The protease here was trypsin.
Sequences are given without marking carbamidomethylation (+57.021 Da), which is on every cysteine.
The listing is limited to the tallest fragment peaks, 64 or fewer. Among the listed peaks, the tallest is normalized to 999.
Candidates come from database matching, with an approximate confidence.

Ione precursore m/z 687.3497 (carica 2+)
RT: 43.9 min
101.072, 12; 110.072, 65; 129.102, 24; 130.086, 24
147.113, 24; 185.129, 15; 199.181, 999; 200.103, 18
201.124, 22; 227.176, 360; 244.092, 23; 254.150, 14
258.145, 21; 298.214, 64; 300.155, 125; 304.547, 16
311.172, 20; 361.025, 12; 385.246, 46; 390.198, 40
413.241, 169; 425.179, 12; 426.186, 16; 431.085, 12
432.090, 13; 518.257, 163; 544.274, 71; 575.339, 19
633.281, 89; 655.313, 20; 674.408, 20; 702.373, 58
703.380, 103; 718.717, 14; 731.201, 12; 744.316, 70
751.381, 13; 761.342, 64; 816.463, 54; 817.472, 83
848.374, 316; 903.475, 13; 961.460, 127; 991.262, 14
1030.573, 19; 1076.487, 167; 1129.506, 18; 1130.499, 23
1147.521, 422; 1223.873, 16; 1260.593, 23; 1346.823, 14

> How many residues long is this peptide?
A total of 13 residues.

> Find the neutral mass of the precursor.
1372.685 Da [(m/z − 1.00728) × 2].

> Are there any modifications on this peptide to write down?
Nope.

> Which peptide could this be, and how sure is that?
IIADLSQDGANEK
Probability: 99%

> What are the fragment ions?
101.072 is Imm-Q; 129.102 is y(1)-H2O; 130.086 is y(1)-NH3; 147.113 is y(1); 185.129 is internal IA; 199.181 is a(2); 201.124 is internal LS; 227.176 is b(2); 244.092 is internal QD; 258.145 is y(2)-H2O; 298.214 is b(3); 300.155 is internal IAD; 385.246 is a(4); 390.198 is y(3); 413.241 is b(4); 518.257 is y(5); 633.281 is y(6); 744.316 is y(7)-NH3; 761.342 is y(7); 848.374 is y(8); 961.460 is y(9); 1076.487 is y(10); 1129.506 is y(11)-H2O; 1130.499 is y(11)-NH3; 1147.521 is y(11)

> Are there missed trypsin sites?
None were missed.

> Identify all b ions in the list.
b2, b3 and b4.

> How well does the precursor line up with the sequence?
Referenced to the computed m/z of 687.3490, the error is +1.0 ppm.